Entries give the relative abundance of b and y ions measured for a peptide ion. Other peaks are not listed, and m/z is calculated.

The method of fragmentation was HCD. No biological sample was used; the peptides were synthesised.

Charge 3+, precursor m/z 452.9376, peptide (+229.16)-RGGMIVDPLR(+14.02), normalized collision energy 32
[189.135, 21] <y1>
[193.639, 1] <b1++>
[200.139, 2] <y3++>
[302.219, 3] <y2>
[316.181, 5] <b4++>
[372.723, 7] <b5++>
[399.271, 64] <y3>
[422.257, 6] <b6++>
[479.771, 100] <b7++>
[514.298, 9] <y4>
[528.297, 9] <b8++>
[584.839, 4] <b9++>
[613.367, 7] <y5>
[631.355, 3] <b4>
[726.451, 1] <y6>
[744.439, 3] <b5>
[958.534, 3] <b7>

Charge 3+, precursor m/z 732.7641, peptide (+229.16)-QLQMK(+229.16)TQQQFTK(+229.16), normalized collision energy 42
[120.081, 8] <imm. F>
[358.229, 100] <b1>
[376.276, 75] <y1>
[471.313, 40] <b2>
[477.323, 46] <y2>
[544.339, 18] <b5++>
[594.862, 6] <b6++>
[599.371, 46] <b3>
[624.392, 31] <y3>
[658.892, 14] <b7++>
[722.921, 10] <b8++>
[730.412, 19] <b4>
[752.450, 14] <y4>
[786.950, 8] <b9++>
[799.460, 3] <y9++>
[860.484, 3] <b10++>
[863.490, 11] <y10++>
[880.509, 10] <y5>
[911.008, 4] <b11++>
[1008.568, 6] <y6>
[1109.615, 7] <y7>
[1444.835, 3] <b8>

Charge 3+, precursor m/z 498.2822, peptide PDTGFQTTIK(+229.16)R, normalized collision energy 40
[175.119, 100] <y1>
[213.087, 71] <b2>
[266.692, 5] <y2++>
[314.135, 5] <b3>
[323.234, 4] <y3++>
[371.156, 2] <b4>
[373.758, 7] <y4++>
[424.282, 14] <y5++>
[488.311, 22] <y6++>
[532.377, 6] <y2>
[561.845, 23] <y7++>
[590.356, 53] <y8++>
[640.880, 93] <y9++>
[645.461, 6] <y3>
[698.393, 64] <y10++>
[746.509, 13] <y4>
[847.556, 26] <y5>
[975.615, 14] <y6>

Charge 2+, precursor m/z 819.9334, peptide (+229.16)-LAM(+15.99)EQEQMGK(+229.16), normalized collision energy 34
[343.254, 100] <b1>
[376.276, 34] <y1>
[414.291, 69] <b2>
[433.297, 66] <y2>
[561.327, 13] <b3>
[564.338, 42] <y3>
[690.369, 13] <b4>
[692.396, 47] <y4>
[818.428, 10] <b5>
[821.439, 33] <y5>
[947.471, 14] <b6>
[949.497, 29] <y6>
[1075.529, 13] <b7>
[1078.540, 26] <y7>
[1206.570, 4] <b8>
[1263.591, 3] <b9>
[1296.613, 12] <y9>

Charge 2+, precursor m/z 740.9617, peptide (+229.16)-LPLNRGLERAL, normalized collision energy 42
[132.102, 3] <y1>
[203.139, 3] <y2>
[343.254, 100] <b1>
[359.240, 25] <y3>
[412.271, 3] <b5++>
[440.307, 4] <b2>
[464.770, 2] <y8++>
[488.283, 4] <y4>
[553.391, 8] <b3>
[561.845, 11] <b8++>
[569.838, 19] <y10++>
[601.367, 4] <y5>
[639.896, 18] <b9++>
[658.388, 22] <y6>
[667.434, 7] <b4>
[675.414, 7] <b10++>
[814.489, 3] <y7>
[823.535, 2] <b5>
[928.532, 2] <y8>
[1138.669, 21] <y10>